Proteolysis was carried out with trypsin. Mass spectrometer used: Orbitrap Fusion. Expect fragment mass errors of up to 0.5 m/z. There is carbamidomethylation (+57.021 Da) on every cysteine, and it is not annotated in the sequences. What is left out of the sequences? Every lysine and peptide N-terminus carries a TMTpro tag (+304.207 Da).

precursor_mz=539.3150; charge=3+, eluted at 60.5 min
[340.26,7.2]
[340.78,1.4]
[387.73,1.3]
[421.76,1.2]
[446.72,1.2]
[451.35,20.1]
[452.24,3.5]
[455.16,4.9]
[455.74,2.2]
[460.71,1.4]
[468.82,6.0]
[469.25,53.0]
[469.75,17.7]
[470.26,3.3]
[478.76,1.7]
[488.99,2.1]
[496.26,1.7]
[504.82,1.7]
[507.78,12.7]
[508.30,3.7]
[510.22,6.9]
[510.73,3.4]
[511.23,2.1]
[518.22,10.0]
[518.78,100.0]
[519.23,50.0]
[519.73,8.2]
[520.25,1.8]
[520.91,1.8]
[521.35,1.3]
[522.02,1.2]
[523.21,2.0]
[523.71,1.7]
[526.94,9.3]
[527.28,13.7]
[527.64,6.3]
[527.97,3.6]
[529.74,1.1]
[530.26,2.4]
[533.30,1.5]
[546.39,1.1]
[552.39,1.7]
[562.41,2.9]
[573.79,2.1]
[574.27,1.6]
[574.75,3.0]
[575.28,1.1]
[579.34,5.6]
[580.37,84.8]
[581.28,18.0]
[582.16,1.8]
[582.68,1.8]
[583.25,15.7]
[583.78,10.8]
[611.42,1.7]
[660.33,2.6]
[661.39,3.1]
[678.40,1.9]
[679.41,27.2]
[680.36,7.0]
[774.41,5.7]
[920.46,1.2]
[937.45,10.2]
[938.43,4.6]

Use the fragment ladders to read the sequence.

The precursor has m/z 539.3150 and charge 3+, which gives a neutral mass of 1614.923 Da.

y fragments, read from the C-terminus, starting with one water and one proton (19.018):
y1 451.35: +432.33 = K(+304.21)
y2 580.37: +129.02 = E
y3 679.41: +99.04 = V
Subtracting the last y ion from MH+: 936.52 = a gap, left open

For the b series, read from the N-terminus and start from a proton (1.007):
b? 660.33: +659.32 = a gap, left open
b? 774.41: +114.08 = N
b? 937.45: +163.04 = Y
Gap between the last b ion and the whole peptide (MH+, less water): 660.47 = a gap, left open

These steps get as far as [659.32]NYVEK, leaving the gaps open.

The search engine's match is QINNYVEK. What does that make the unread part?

659.32 = (tmtpro)-QIN (calculated 659.393)
Whole peptide: calculated 1614.923 Da, measured 1614.923.

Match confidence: high
Matched peaks: 340.26 [y3^2]; 451.35 [y1]; 452.24 [y1 13C]; 469.25 [b5^2]; 518.78 [b6^2]; 526.94 [y6-H2O^2]; 562.41 [y2-H2O]; 580.37 [y2]; 581.28 [y2 13C]; 583.25 [b7^2]; 660.33 [b3]; 661.39 [y3-H2O]; 679.41 [y3]; 680.36 [y3 13C]; 774.41 [b4]; 937.45 [b5]; 938.43 [b5 13C]